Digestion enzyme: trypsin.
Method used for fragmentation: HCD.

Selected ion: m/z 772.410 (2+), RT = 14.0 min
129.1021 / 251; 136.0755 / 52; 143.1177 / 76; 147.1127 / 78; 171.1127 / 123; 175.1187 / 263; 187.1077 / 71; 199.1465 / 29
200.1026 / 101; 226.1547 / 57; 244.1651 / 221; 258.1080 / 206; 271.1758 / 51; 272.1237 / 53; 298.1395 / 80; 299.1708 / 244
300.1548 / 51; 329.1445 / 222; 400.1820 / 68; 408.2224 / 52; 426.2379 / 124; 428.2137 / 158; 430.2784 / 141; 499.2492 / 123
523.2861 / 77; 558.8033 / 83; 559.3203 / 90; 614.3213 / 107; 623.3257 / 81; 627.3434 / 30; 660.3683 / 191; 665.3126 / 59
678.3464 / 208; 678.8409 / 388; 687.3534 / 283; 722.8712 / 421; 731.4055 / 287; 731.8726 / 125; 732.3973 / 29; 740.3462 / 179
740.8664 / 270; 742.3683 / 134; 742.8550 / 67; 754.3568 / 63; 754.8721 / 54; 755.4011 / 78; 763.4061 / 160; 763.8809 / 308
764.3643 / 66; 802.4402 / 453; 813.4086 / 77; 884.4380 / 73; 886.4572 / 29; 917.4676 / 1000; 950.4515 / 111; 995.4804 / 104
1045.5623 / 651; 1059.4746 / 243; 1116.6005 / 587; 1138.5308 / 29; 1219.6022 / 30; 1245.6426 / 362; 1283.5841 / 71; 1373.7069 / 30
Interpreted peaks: 175.12 [y1+ +R]; 430.28 [y4+ +AAI]; 559.32 [y5+ +E]; 660.37 [y6+ +T]; 731.41 [y7+ +A]; 802.44 [y8+ +A]; 917.47 [y9+ +D]; 1045.56 [y10+ +K]; 523.29 [y10++]; 1116.60 [y11+ +A]; 558.80 [y11++]; 1245.64 [y12+ +E]; 623.33 [y12++]; 1373.71 [y13+ +Q]; 687.35 [y13++]; 722.87 [y14++ +A]; 171.11 [b2+ +VA]; 299.17 [b3+ +Q]; 428.21 [b4+ +E]; 499.25 [b5+ +A]; 627.34 [b6+ +K]; 742.37 [b7+ +D]; 813.41 [b8+ +A]; 884.44 [b9+ +A]; 614.32 [y12-H2O++]; 678.35 [y13-H2O++]; 678.84 [y13-NH3++]; 143.12 [a2+]; 271.18 [a3+]; 763.41 [p-H2O++]; 200.10 [internal-AQ]; 258.11 [internal-QE]; 272.12 [internal-EAA]; 329.14 [internal-AQE]; 400.18 [internal-AQEA]
Putative peptide: VAQEAKDAATEAAIR, very high, 99%
PTMs: none
Monoisotopic mass: 1542.8002 Da
Matched intensity: 72%
Cleavages seen: 12 of 14
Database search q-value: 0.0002